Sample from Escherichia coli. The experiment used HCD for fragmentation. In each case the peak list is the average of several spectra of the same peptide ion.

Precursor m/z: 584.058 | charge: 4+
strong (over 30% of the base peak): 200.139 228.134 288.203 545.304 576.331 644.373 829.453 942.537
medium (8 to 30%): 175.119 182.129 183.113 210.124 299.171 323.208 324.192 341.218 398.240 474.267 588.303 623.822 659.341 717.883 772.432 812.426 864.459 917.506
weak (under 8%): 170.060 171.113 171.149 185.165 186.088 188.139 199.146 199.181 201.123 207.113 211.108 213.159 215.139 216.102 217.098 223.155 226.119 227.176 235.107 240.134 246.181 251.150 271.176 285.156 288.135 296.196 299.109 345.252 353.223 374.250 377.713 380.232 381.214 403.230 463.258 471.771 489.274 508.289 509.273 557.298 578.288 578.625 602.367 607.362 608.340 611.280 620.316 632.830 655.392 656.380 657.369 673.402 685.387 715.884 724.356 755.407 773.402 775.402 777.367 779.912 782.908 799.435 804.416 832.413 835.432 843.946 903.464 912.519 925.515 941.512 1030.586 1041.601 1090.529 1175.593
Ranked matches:
- FSAVLEQGAIAAGSDDKAIDKAR - 60%
- FSAVLEQGAIAAGSDN[Deamidated]KAIDKAR - 30%
Ion assignments (best match): y1 (175.119), y3 (374.250), y4 (489.274), y5 (602.367), y6 (673.402), y11 (1175.593), y11++ (588.303), y12++ (623.822), y13++ (659.341), y14++ (715.884), y16++ (779.912), y17++ (843.946), b2 (235.107), b7 (775.402), b8 (832.413), b9 (903.464), y6-H2O (655.392), y6-NH3 (656.380), y17-NH3++ (835.432), b2-H2O (217.098), b3-H2O (288.135), a2 (207.113), a8 (804.416)